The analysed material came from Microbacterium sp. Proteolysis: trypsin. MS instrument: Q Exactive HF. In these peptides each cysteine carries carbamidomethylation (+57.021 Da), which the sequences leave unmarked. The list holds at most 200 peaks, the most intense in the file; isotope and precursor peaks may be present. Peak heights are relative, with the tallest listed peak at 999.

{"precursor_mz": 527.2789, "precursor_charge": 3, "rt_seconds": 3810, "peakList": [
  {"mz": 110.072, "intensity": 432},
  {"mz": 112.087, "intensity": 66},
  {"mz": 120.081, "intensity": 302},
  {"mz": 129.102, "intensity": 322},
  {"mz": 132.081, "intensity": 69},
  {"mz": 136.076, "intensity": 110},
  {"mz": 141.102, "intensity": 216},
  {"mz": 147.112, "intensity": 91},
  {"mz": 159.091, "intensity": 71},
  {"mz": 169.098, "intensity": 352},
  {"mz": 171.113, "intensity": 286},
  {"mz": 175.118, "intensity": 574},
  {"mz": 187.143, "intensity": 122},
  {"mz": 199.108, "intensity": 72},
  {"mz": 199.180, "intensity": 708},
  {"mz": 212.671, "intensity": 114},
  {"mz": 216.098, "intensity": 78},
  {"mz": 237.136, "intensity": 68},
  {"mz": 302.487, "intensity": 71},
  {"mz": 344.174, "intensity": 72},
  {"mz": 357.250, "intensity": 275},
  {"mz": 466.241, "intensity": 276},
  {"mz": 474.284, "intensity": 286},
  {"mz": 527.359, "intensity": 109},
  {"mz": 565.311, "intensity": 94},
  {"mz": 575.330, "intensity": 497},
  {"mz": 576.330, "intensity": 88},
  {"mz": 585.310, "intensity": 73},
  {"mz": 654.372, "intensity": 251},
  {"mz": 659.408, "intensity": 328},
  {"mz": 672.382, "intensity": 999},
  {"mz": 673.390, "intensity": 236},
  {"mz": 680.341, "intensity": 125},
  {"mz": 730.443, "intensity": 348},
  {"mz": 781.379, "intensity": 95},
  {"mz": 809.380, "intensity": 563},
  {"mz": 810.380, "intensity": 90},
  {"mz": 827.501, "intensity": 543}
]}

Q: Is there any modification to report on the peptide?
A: Nope.

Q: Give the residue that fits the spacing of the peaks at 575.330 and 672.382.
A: It works out to 97.052, which fits proline (P) (residue mass 97.053).

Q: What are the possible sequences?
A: SQIHVDEVPTIWR [0.99]

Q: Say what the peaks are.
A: 672.382: y5+ | 175.118: y1+ | 809.380: b7+ | 575.330: y4+ | 110.072: immonium H | 171.113: int. PT-CO | 474.284: y3+ | 466.241: b4+ | 654.372: y5-H2O+ | 673.390: y5+ 13C | 680.341: b6+ | 781.379: a7+ | 565.311: b5+ | 810.380: b7+ 13C | 576.330: y4+ 13C | 216.098: b2+ | 344.174: y2-NH3+ | 199.108: int. PT | 159.091: immonium W | 237.136: int. HV | 112.087: immonium R-NH3